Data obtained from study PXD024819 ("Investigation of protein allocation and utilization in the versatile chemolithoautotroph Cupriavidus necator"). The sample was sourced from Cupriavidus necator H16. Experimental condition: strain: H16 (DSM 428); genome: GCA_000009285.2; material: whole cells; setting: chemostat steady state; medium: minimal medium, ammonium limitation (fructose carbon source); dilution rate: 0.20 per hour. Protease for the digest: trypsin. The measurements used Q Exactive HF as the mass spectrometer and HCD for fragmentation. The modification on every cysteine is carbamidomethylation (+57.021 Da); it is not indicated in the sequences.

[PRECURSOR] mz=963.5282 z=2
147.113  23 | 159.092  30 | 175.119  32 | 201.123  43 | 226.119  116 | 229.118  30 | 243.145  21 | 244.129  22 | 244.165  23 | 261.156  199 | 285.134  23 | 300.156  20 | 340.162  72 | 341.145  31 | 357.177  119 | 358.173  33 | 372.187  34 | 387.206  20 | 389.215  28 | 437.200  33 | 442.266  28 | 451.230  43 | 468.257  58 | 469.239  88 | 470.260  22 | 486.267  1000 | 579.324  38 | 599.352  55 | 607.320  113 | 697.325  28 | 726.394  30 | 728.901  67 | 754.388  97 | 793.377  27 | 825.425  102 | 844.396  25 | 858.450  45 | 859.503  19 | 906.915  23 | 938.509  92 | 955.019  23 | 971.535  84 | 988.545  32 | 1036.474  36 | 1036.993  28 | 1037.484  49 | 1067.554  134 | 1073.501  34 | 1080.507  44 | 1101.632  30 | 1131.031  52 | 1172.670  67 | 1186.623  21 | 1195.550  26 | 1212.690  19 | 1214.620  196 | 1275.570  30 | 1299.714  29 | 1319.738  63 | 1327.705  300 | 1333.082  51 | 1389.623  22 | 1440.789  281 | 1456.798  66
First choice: DLAGIHFALEFLIPQNK 99%
Theoretical neutral mass: 1925.0411 Da; Mass error: +0.4 ppm; Intensity explained: 81%; Backbone bonds with an ion: 15 of 16; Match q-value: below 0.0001; Order not fixed by the main ion series: D1-L2
Identified fragments: [(147.11, "y1"), (201.12, "a2"), (226.12, "int(PQ)"), (229.12, "b2"), (243.15, "y2-H2O"), (244.13, "y2-NH3"), (261.16, "y2"), (285.13, "int(HF)"), (300.16, "b3"), (340.16, "int(PQN)"), (357.18, "b4"), (372.19, "y3-NH3"), (389.22, "y3"), (442.27, "a5"), (468.26, "y4-H2O"), (469.24, "y4-NH3"), (470.26, "b5"), (486.27, "y4"), (579.32, "a6"), (599.35, "y5"), (607.32, "b6"), (726.39, "a7"), (728.90, "y12++"), (754.39, "b7"), (825.43, "b8"), (859.50, "y7"), (938.51, "b9"), (955.02, "precursor-NH3++"), (988.55, "y8"), (1067.55, "b10"), (1101.63, "y9"), (1172.67, "y10"), (1186.62, "a11"), (1214.62, "b11"), (1299.71, "a12"), (1319.74, "y11"), (1327.71, "b12"), (1440.79, "b13"), (1456.80, "y12")]